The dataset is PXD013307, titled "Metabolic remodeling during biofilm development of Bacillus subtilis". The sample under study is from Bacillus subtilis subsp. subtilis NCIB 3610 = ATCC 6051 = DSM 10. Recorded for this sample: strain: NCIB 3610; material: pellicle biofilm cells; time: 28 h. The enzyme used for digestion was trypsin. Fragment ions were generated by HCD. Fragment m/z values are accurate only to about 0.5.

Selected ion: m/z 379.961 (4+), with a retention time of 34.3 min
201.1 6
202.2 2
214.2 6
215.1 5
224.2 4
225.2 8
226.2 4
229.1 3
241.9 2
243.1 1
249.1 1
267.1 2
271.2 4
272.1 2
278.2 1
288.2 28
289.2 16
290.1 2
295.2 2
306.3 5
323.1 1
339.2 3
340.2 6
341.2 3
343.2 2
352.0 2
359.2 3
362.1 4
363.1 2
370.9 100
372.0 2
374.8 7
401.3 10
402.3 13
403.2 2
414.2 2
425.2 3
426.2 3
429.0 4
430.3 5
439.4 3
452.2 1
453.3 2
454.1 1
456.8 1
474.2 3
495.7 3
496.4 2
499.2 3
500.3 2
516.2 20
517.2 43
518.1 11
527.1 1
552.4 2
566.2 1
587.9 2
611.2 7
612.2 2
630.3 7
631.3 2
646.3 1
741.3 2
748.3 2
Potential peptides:
1. TLQALIEHHDALR: high
Calculated monoisotopic mass: 1515.8158 Da; Matched intensity: 13%; Bond coverage: 7 of 12; Precursor neutral mass: 1515.815 Da; Residues whose order the peaks leave open: T1-Q3, A4-L5, I6-E7, L12-R13
Interpreted peaks: 288.2: y2; 343.2: b3; 359.2: y3; 374.8: y6 2+; 474.2: y4; 495.7: y8 2+; 611.2: y5; 612.2: y5 iso1